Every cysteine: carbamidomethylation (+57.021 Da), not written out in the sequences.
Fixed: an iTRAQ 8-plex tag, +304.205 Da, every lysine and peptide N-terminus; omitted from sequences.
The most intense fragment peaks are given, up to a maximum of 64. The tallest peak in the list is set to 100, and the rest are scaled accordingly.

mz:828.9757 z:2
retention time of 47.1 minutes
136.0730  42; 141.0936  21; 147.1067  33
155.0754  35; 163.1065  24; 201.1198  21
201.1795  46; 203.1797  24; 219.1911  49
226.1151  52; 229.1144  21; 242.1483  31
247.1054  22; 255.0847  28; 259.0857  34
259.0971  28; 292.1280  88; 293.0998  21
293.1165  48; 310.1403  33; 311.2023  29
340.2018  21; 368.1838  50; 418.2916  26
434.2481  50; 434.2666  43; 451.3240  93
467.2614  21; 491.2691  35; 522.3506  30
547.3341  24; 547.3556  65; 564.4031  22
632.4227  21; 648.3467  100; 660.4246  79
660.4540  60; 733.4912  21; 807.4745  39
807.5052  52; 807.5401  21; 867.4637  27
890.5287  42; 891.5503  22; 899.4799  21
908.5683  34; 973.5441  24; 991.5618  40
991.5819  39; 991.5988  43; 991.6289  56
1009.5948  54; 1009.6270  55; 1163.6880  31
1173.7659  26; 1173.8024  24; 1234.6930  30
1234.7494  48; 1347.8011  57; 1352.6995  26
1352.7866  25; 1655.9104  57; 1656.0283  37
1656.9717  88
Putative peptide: ELLFTTPGALQY
Confidence in the match: 99%
Alternative assignments: -
Modified residues: only the fixed ones; Molecular formula: C71[13C]7H121N16[15N]O22; Mass error: +17.6 ppm; Matched intensity: 32%; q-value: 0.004; Species: Arachis hypogaea; Residues whose order the peaks leave open: P7-A9, Q11-Y12
Assignments: y6 at 648.3467, y2-H2O at 292.1280, b3 at 660.4246, b10 at 1347.8011, b6 at 1009.5948, b4 at 807.5052, b1 at 434.2481, y2-NH3 at 293.1165, imm. Y at 136.0730, b5-H2O at 890.5287, b6-H2O at 991.5819, y2 at 310.1403, internal GAL at 242.1483, b9 at 1234.6930, b2 at 547.3341, a3 at 632.4227, internal PGALQ at 467.2614

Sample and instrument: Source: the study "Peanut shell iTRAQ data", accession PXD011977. Species of origin: Arachis hypogaea. The sample: run type: fraction series; material: shell; extract: high-pH reversed-phase peptide fraction; itraq channels: mixed treatment conditions. Cleavage enzyme: trypsin. Mass spectrometer: TripleTOF 5600.